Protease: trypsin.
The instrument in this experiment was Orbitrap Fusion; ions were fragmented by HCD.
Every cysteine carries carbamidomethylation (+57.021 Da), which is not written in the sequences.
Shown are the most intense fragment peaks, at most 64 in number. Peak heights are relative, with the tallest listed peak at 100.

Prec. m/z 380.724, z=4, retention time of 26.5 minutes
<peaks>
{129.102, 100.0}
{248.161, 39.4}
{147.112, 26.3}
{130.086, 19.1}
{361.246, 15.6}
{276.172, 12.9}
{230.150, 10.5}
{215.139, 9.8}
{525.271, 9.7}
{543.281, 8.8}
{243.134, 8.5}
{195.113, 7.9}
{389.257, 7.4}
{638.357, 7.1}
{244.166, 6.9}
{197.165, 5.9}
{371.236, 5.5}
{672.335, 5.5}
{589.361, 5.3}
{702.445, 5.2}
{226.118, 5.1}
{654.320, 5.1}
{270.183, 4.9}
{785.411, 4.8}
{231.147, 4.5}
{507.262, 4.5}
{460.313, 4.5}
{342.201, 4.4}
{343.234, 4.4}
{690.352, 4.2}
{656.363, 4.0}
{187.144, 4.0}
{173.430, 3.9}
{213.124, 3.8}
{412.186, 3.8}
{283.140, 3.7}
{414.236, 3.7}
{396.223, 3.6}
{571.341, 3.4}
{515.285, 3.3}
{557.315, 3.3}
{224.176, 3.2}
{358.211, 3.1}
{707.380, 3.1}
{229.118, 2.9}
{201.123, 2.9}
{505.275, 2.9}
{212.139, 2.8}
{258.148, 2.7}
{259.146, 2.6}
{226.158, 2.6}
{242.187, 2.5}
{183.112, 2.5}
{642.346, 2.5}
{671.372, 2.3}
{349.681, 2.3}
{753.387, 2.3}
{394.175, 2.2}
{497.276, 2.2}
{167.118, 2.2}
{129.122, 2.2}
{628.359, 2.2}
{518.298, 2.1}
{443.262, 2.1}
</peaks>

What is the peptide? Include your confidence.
{"FKIEGDKLEVLTK": 0.99}

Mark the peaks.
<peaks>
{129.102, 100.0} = y1-H2O
{248.161, 39.4} = y2
{147.112, 26.3} = y1
{130.086, 19.1} = y1-NH3
{361.246, 15.6} = y3
{276.172, 12.9} = b2
{230.150, 10.5} = y2-H2O
{215.139, 9.8} = unassigned
{525.271, 9.7} = unassigned
{543.281, 8.8} = unassigned
{243.134, 8.5} = unassigned
{195.113, 7.9} = unassigned
{389.257, 7.4} = b3
{638.357, 7.1} = unassigned
{244.166, 6.9} = unassigned
{197.165, 5.9} = unassigned
{371.236, 5.5} = unassigned
{672.335, 5.5} = b6-H2O
{589.361, 5.3} = y5
{702.445, 5.2} = y6
{226.118, 5.1} = unassigned
{654.320, 5.1} = unassigned
{270.183, 4.9} = unassigned
{785.411, 4.8} = unassigned
{231.147, 4.5} = unassigned
{507.262, 4.5} = unassigned
{460.313, 4.5} = y4
{342.201, 4.4} = int(LEV)
{343.234, 4.4} = y3-H2O
{690.352, 4.2} = b6
{656.363, 4.0} = unassigned
{187.144, 4.0} = unassigned
{173.430, 3.9} = unassigned
{213.124, 3.8} = unassigned
{412.186, 3.8} = unassigned
{283.140, 3.7} = unassigned
{414.236, 3.7} = int(GDKL)
{396.223, 3.6} = unassigned
{571.341, 3.4} = y5-H2O
{515.285, 3.3} = unassigned
{557.315, 3.3} = b5-H2O
{224.176, 3.2} = unassigned
{358.211, 3.1} = unassigned
{707.380, 3.1} = unassigned
{229.118, 2.9} = unassigned
{201.123, 2.9} = unassigned
{505.275, 2.9} = unassigned
{212.139, 2.8} = unassigned
{258.148, 2.7} = unassigned
{259.146, 2.6} = b2-NH3
{226.158, 2.6} = unassigned
{242.187, 2.5} = unassigned
{183.112, 2.5} = unassigned
{642.346, 2.5} = unassigned
{671.372, 2.3} = unassigned
{349.681, 2.3} = unassigned
{753.387, 2.3} = unassigned
{394.175, 2.2} = unassigned
{497.276, 2.2} = unassigned
{167.118, 2.2} = unassigned
{129.122, 2.2} = unassigned
{628.359, 2.2} = b11-NH3²⁺
{518.298, 2.1} = b4
{443.262, 2.1} = unassigned
</peaks>

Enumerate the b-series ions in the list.
b2, b3, b4 and b6.

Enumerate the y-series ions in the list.
y1, y2, y3, y4, y5 and y6.